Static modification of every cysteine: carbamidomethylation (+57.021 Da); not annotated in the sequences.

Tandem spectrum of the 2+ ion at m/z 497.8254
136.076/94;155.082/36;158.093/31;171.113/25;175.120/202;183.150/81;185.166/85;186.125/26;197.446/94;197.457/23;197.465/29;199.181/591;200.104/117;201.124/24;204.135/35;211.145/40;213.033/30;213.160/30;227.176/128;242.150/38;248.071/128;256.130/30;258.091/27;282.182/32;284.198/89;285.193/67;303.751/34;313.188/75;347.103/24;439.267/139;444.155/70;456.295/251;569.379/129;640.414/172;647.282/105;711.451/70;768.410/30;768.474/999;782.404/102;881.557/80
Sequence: LLGAALPLAR [99%]
Modifications: none | Calculated monoisotopic mass: 993.6335 Da | Matched intensity: 76% | Bond coverage: 7 of 9 | Source protein: NADPH oxidase 2 (CYBB, A0A3Q2ICY6) | Position in protein: 55-64 | Order not shown by the fragments: P7-A9
Peak identities: 158.09 = y1-NH3 | 171.11 = internal LG | 175.12 = y1 | 183.15 = internal LP-CO | 199.18 = a2 | 200.10 = internal GAA | 211.15 = internal LP | 227.18 = b2 | 242.15 = internal LGA | 282.18 = internal ALP | 284.20 = b3 | 285.19 = y5²⁺ | 313.19 = internal LGAA | 439.27 = y4-NH3 | 456.30 = y4 | 569.38 = y5 | 640.41 = y6 | 711.45 = y7 | 768.47 = y8 | 881.56 = y9

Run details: The sample under study is from Equus caballus. Label-free proteomics of horse cheek tooth dental pulp to characterise protein changes with ageing and dental disease. Teeth came from mature adult, old healthy and diseased (apical infection) horses, with old healthy teeth as age-matched controls for disease. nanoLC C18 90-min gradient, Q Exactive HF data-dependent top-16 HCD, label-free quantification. The sample: material: dental pulp of cheek tooth; extract: guanidine hydrochloride extract. Proteolysis: trypsin. Acquired on Q Exactive HF.